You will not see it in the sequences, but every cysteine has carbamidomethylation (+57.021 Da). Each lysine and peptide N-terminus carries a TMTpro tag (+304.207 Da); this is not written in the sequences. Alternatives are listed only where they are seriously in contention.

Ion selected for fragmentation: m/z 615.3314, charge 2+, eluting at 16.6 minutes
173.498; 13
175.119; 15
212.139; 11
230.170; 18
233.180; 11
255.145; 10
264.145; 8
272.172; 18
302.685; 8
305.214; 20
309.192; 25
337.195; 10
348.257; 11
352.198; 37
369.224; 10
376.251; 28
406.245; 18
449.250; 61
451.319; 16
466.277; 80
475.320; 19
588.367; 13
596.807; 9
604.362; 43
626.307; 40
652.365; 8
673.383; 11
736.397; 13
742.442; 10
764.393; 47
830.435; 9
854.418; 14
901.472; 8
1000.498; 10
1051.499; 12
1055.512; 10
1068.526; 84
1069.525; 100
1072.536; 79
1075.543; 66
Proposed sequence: AVECPPPR [0.90]
Modified residues: only the fixed ones | Chemical formula: C47[13C]7H89N13[15N]2O15S | Calculated monoisotopic mass: 1228.6559 Da | Mass error: -6.2 ppm | Matched intensity: 45% | Bond coverage: 7 of 7
What each peak is:
- y4, 466.277
- y4-NH3, 449.250
- b4, 764.393
- b3, 604.362
- y5, 626.307
- y3-NH3, 352.198
- b1, 376.251
- intact tag, 305.214
- b2, 475.320
- y2, 272.172
- y1, 175.119
- y7, 854.418
- a4, 736.397
- a1, 348.257
- y3, 369.224
- y2-NH3, 255.145

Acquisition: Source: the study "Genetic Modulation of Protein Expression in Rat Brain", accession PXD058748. The specimen is from Rattus norvegicus. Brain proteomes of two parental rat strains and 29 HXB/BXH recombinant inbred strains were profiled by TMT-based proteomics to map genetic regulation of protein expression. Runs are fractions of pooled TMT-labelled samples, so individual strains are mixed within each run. Sample details: material: whole brain. Digested with trypsin. Precursors were fragmented using HCD; instrument: Orbitrap Fusion.